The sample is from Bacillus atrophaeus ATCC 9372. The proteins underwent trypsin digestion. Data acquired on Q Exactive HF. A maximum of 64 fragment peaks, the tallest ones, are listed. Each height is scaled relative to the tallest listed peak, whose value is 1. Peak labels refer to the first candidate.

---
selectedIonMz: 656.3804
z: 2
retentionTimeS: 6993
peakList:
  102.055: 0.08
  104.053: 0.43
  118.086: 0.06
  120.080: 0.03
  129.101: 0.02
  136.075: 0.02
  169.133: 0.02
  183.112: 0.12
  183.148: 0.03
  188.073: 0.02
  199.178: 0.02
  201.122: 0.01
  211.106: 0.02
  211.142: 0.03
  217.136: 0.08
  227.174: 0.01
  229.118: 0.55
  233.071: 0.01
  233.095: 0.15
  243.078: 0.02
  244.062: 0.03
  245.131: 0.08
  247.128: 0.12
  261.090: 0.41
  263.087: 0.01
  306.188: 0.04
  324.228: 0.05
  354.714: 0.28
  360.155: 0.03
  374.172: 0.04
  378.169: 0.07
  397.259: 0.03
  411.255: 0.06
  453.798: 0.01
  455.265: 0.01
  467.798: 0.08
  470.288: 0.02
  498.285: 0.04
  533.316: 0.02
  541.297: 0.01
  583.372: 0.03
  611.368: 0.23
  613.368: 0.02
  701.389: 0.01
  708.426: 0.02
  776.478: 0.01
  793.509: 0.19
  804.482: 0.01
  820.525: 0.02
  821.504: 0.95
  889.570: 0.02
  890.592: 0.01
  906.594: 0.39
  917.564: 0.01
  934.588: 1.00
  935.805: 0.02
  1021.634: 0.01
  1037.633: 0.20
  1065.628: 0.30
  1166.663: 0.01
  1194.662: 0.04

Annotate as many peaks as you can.
102.055 imm E; 104.053 imm M; 118.086 y1; 183.148 internal LP-CO; 199.178 internal IL-CO; 211.142 internal LP; 217.136 internal MI-CO; 227.174 internal IL; 229.118 y2-H2O; 233.095 internal ME-CO; 243.078 internal ME-H2O; 245.131 internal MI; 247.128 y2; 261.090 internal ME; 306.188 b5²⁺; 324.228 internal ILP; 354.714 b6²⁺; 360.155 y3-H2O; 374.172 internal IME; 378.169 y3; 411.255 b7²⁺; 455.265 internal PMIL; 467.798 b8²⁺; 470.288 a4; 498.285 b4; 533.316 b9²⁺; 583.372 a5; 611.368 b5; 701.389 y6; 708.426 b6; 793.509 a7; 804.482 b7-NH3; 821.504 b7; 906.594 a8; 917.564 b8-NH3; 934.588 b8; 1037.633 a9; 1065.628 b9; 1194.662 b10

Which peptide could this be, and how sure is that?
RPMILPIIMEV - confident, 99%

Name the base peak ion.
m/z 934.588 is identified as b8, representing the first 8 residues (RPMILPII), charge 1+.

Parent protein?
Ribonuclease J (rnj, A0ABM5LVU7), residues 545 to 555.

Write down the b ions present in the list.
b4, b5, b6, b7, b8, b9 and b10.

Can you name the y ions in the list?
y1, y2, y3 and y6.